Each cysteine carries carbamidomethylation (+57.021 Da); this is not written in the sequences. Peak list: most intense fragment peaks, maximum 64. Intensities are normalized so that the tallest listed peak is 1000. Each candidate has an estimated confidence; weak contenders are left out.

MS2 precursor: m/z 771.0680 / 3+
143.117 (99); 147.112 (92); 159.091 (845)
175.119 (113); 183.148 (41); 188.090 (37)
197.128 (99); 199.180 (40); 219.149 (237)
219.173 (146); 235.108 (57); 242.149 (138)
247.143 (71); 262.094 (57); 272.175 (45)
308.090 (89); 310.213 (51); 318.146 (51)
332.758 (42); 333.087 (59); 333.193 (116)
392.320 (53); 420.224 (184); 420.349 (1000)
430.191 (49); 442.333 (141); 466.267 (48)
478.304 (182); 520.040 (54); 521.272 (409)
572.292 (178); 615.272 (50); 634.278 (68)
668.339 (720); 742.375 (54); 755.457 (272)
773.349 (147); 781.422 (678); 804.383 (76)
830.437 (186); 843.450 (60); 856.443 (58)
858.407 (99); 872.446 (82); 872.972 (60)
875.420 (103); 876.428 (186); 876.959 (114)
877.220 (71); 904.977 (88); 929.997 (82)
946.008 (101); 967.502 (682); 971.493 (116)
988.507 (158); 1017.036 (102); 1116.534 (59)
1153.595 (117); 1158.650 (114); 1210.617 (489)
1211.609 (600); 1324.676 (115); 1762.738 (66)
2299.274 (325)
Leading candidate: VFSGNELGALLGWWLFTSWK
Conf.: near certain
PTMs: none
Chemical formula: C114H159N25O27
Calculated mass: 2310.1837 Da
Explained intensity: 49%
Protein match: Phosphopentomutase (PGM2, Q96G03)
Precursor neutral mass: 2310.182 Da
Peaks accounted for:
* 147.112 = y1
* 159.091 = immonium W
* 219.149 = a2
* 235.108 = internal-FS
* 242.149 = internal-LGA
* 247.143 = b2
* 333.193 = y2
* 420.224 = y3
* 521.272 = y4
* 634.278 = b6
* 668.339 = y5
* 781.422 = y6
* 804.383 = b8
* 858.407 = b9-NH3
* 875.420 = b9
* 967.502 = y7
* 971.493 = b10-NH3
* 988.507 = b10
* 1153.595 = y8
* 1210.617 = y9

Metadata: Taxon: Homo sapiens. Sample conditions: material: kidney allograft glomeruli (laser-microdissected, FFPE). Protease: trypsin. Run on Q Exactive.